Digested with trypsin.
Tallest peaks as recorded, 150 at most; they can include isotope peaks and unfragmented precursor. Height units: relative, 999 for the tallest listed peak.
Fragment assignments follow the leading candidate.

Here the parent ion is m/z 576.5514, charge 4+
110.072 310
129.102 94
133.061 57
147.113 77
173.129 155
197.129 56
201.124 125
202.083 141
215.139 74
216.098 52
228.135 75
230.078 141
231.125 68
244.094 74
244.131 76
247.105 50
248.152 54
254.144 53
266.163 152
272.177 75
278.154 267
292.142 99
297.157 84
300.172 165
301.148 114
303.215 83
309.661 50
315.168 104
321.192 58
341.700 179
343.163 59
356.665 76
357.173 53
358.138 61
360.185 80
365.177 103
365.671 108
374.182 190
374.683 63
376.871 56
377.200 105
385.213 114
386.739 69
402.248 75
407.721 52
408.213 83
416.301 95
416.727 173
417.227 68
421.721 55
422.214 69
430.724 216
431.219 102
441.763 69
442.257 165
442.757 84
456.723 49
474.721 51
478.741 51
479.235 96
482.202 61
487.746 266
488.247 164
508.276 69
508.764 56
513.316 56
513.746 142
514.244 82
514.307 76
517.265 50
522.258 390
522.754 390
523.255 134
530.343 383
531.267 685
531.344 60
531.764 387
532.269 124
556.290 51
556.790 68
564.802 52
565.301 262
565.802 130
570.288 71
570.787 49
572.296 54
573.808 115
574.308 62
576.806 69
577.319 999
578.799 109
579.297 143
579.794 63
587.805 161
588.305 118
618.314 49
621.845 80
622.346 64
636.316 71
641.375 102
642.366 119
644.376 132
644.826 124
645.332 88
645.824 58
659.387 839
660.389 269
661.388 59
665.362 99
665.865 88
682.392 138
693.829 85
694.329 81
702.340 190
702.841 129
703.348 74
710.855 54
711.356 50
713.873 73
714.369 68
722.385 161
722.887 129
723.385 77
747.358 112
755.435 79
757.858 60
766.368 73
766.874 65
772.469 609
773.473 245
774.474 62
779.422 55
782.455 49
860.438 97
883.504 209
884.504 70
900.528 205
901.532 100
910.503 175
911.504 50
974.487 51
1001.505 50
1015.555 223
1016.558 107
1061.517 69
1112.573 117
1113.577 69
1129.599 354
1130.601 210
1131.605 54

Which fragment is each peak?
{"110.072": "H immonium", "129.102": "y1-H2O", "147.113": "y1", "173.129": "int(SI-CO)", "201.124": "int(SI)", "202.083": "int(NS)", "216.098": "int(SQ)", "228.135": "int(LN)", "230.078": "int(ND)", "244.094": "int(DQ)", "248.152": "b2-H2O", "266.163": "b2", "297.157": "int(LNS-H2O)", "301.148": "b5-NH3^2", "303.215": "y2", "309.661": "b5^2", "315.168": "int(LNS)", "321.192": "y5-H2O^2", "343.163": "int(IND)", "358.138": "int(NDQ)", "365.177": "b6-H2O^2", "365.671": "b6-NH3^2", "374.182": "b6^2", "374.683": "b6^2 13C", "385.213": "b3-H2O", "386.739": "y6^2", "416.301": "y3", "421.721": "b7-H2O^2", "422.214": "b7-NH3^2", "430.724": "b7^2", "441.763": "y7-H2O^2", "442.257": "y7-NH3^2", "442.757": "y7-NH3^2 13C", "478.741": "b8-H2O^2", "479.235": "b8-NH3^2", "482.202": "int(HSQE)", "487.746": "b8^2", "488.247": "b8^2 13C", "513.316": "y4-NH3", "522.258": "b9-H2O^2", "522.754": "b9-NH3^2", "523.255": "b9-NH3^2 13C", "530.343": "y4", "531.267": "b9^2", "531.344": "y4 13C", "531.764": "b9^2 13C", "532.269": "b9^2 13C2", "556.790": "y9-NH3^2", "565.301": "y9^2", "565.802": "y9^2 13C", "572.296": "precursor-NH3^4", "578.799": "b10-H2O^2", "579.297": "b10-H2O^2 13C", "579.794": "b10-H2O^2 13C2", "587.805": "b10^2", "588.305": "b10^2 13C", "618.314": "b5", "621.845": "y10^2", "622.346": "y10^2 13C", "636.316": "b11-NH3^2", "641.375": "y5-H2O", "642.366": "y5-NH3", "644.826": "b11^2", "645.332": "b11^2 13C", "659.387": "y5", "660.389": "y5 13C", "661.388": "y5 13C2", "665.362": "y11^2", "665.865": "y11^2 13C", "693.829": "b12-NH3^2", "694.329": "b12-NH3^2 13C", "702.340": "b12^2", "702.841": "b12^2 13C", "703.348": "b12^2 13C2", "713.873": "y12-NH3^2", "714.369": "y12-NH3^2 13C", "722.385": "y12^2", "722.887": "y12^2 13C", "723.385": "y12^2 13C2", "747.358": "b6", "757.858": "b13-NH3^2", "766.368": "b13^2", "766.874": "b13^2 13C", "772.469": "y6", "773.473": "y6 13C", "774.474": "y6 13C2", "860.438": "b7", "883.504": "y7-NH3", "884.504": "y7-NH3 13C", "900.528": "y7", "901.532": "y7 13C", "974.487": "b8", "1015.555": "y8", "1016.558": "y8 13C", "1061.517": "b9", "1112.573": "y9-NH3", "1113.577": "y9-NH3 13C", "1129.599": "y9", "1130.601": "y9 13C", "1131.605": "y9 13C2"}

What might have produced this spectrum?
HKHSQELNSINDQLENLRK
Chance of being right: 99%

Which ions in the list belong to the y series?
y1, y2, y3, y4, y5, y6, y7, y8, y9, y10, y11 and y12.

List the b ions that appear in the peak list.
b2, b5, b6, b7, b8, b9, b10, b11, b12 and b13.

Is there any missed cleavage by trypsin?
After K2 and R18; 2 in total.

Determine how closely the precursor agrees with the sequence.
The calculated m/z is 576.5517, so the error is -0.6 ppm.